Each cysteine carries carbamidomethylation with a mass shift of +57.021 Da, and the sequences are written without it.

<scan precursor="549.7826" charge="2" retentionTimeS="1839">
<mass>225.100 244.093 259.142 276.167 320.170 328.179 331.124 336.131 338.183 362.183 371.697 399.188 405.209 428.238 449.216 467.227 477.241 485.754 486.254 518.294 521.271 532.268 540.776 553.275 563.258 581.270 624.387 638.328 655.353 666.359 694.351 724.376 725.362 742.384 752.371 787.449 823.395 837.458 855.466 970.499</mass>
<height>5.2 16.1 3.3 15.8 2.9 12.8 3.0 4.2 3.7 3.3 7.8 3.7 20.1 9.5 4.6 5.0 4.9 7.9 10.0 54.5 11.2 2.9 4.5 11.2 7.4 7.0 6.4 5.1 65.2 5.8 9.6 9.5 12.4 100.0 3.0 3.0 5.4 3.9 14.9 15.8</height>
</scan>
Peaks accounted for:
- 225.100: int. SH
- 244.093: b3
- 259.142: y2-NH3
- 276.167: y2
- 320.170: int. LSH-H2O
- 328.179: y5++
- 338.183: int. LSH
- 371.697: y6++
- 405.209: y3
- 428.238: y7++
- 467.227: int. SHIE
- 477.241: y8-NH3++
- 485.754: y8++
- 518.294: y4
- 521.271: y9++
- 540.776: precursor-H2O++
- 553.275: a6
- 563.258: b6-H2O
- 581.270: b6
- 638.328: y5-NH3
- 655.353: y5
- 666.359: a7
- 694.351: b7
- 724.376: y6-H2O
- 725.362: y6-NH3
- 742.384: y6
- 823.395: b8
- 837.458: y7-H2O
- 855.466: y7
- 970.499: y8
Candidate sequences:
1) GADLSHIETR [99%]
Modified residues: none
Elemental formula: C45H75N15O17
Calculated mass: 1097.5465 Da
Mass error: +3.7 ppm
Precursor neutral mass: 1097.551 Da
Specificity: one end was not made by the enzyme
Order taken from the database: T9-R10

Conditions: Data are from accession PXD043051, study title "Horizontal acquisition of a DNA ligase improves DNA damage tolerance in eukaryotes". The analysed material came from Adineta vaga. For digestion, trypsin was used. The measurements were made on timsTOF Pro.